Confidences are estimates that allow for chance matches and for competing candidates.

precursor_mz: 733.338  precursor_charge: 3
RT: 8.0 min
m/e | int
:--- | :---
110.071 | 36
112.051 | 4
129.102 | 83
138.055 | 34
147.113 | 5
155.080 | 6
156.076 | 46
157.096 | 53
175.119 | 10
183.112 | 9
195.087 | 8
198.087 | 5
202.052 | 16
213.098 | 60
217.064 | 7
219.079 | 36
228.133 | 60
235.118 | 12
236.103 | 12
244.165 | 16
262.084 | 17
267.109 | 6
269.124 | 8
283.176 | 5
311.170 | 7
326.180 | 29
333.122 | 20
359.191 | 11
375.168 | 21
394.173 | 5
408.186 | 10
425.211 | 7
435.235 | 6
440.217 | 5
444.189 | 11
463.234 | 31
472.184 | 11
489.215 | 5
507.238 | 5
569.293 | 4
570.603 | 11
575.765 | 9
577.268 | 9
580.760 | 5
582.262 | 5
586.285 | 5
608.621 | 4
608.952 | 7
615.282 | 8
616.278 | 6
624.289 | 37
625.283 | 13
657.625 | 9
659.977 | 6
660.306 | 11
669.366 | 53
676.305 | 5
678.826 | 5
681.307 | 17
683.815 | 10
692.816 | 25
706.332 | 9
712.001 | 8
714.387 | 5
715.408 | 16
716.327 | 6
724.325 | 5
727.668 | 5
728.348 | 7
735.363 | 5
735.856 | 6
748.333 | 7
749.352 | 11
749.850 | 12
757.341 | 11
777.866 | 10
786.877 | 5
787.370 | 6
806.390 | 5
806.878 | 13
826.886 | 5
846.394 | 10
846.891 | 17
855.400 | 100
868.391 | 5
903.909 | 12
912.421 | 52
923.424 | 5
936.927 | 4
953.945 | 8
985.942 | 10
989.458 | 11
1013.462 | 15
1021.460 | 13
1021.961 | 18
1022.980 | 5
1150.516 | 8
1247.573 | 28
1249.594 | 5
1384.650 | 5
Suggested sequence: GVAM[Oxidation]NPVEHPHGGGNHQHIGH
Confidence: 99%
Modifications: oxidation on M4 | Explained intensity: 68% | Bonds covered: 15 of 20 | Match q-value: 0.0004 | Cleavage: one end was not made by the enzyme
Labelled peaks: 156.08 -> y1, 213.10 -> y2, 326.18 -> y3, 463.23 -> y4, 728.35 -> y6, 1013.46 -> y10, 507.24 -> y10 2+, 1150.52 -> y11, 575.77 -> y11 2+, 1247.57 -> y12, 624.29 -> y12 2+, 1384.65 -> y13, 692.82 -> y13 2+, 757.34 -> y14 2+, 806.88 -> y15 2+, 855.40 -> y16 2+, 912.42 -> y17 2+, 985.94 -> y18 2+, 657.63 -> y18 3+, 1021.46 -> y19 2+, 681.31 -> y19 3+, 157.10 -> b2, 228.13 -> b3, 375.17 -> b4, 489.22 -> b5, 868.39 -> b17 2+, 936.93 -> b18 2+, 1021.96 -> b20 2+, 195.09 -> y2-H2O, 748.33 -> y14-H2O 2+, 846.39 -> y16-H2O 2+, 846.89 -> y16-NH3 2+, 903.91 -> y17-NH3 2+, 953.95 -> y18-CH4SO 2+, 989.46 -> y19-CH4SO 2+, 311.17 -> b4-CH4SO, 425.21 -> b5-CH4SO, 472.18 -> b5-NH3, 129.10 -> a2, 712.00 -> parent-CH4SO 3+, 727.67 -> parent-NH3 3+, 219.08 -> int. AM[Oxidation], 235.12 -> int. HP, 262.08 -> int. M[Oxidation]N, 267.11 -> int. EH, 333.12 -> int. AM[Oxidation]N, 110.07 -> immonium H

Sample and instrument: The sample was obtained from Arabidopsis thaliana. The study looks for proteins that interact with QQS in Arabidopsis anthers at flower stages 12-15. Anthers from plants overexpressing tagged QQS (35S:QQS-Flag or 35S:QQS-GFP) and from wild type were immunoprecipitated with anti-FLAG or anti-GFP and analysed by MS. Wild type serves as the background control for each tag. Enzyme: trypsin. The mass spectrometer used was LTQ, with HCD as the fragmentation method.